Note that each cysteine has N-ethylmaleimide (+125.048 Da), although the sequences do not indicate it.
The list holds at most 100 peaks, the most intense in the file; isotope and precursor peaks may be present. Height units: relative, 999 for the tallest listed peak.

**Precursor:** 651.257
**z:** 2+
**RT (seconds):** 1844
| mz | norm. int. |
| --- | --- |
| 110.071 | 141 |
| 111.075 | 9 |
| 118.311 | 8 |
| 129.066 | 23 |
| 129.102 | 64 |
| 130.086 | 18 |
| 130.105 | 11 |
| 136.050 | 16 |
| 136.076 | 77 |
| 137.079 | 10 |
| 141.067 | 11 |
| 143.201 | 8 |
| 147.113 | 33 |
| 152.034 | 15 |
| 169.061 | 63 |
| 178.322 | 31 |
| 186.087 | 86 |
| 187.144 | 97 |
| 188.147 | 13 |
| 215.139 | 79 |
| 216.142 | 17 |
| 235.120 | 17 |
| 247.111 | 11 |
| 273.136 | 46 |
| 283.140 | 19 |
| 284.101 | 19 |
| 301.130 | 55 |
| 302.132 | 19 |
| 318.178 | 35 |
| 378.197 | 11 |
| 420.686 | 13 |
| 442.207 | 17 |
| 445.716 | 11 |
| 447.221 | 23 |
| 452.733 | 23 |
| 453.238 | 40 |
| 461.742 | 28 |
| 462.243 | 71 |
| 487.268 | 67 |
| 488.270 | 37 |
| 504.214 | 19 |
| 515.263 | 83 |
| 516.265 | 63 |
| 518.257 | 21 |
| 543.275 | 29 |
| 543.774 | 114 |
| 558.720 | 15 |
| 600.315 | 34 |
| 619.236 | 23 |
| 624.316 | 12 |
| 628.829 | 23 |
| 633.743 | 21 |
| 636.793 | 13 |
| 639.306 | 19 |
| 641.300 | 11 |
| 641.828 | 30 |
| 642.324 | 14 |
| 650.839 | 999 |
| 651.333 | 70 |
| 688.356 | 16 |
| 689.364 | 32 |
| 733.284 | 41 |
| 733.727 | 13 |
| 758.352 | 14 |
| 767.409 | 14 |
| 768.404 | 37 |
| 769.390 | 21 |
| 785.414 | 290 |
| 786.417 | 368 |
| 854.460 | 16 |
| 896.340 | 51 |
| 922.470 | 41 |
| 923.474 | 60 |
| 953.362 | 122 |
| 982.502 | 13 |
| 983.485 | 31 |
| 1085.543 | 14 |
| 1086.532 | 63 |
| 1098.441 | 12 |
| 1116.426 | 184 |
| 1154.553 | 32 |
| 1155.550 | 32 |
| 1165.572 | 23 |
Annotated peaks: 129.102 = y1-18; 130.086 = y1-17; 130.105 = y1-18 13C; 136.076 = imm Y; 137.079 = imm Y 13C; 147.113 = y1; 169.061 = b2-17; 186.087 = b2; 504.214 = y3; 558.720 = y8(2+); 619.236 = y4; 733.284 = y5; 896.340 = y6; 953.362 = y7; 1098.441 = y8-18; 1116.426 = y8
Matches: {"GQYGYNDCEK": "almost certain"}
Modified residues: only the fixed ones | Matched intensity: 18% | Cleavages seen: 7 of 9 | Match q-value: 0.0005 | Measured neutral mass: 1300.499 Da | Stretches of unproven order: G1-Q2, C8-E9
Looks chimeric with: TLYHPGLAEGNK (2+), giving 215.139 = b2; 318.178 = y3; 447.221 = y4; 515.263 = b4; 518.257 = y5; 785.414 = y8; 922.470 = y9; 982.502 = b9; 1085.543 = y10

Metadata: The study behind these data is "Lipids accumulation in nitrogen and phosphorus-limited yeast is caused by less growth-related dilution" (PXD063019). The study's record names Yarrowia lipolytica and Rhodotorula toruloides. Sample conditions: strain: IFO0880; material: cells; method: label-free data-dependent acquisition, Orbitrap Fusion Lumos. Proteins were subjected to digestion with trypsin. The fragments were produced by HCD.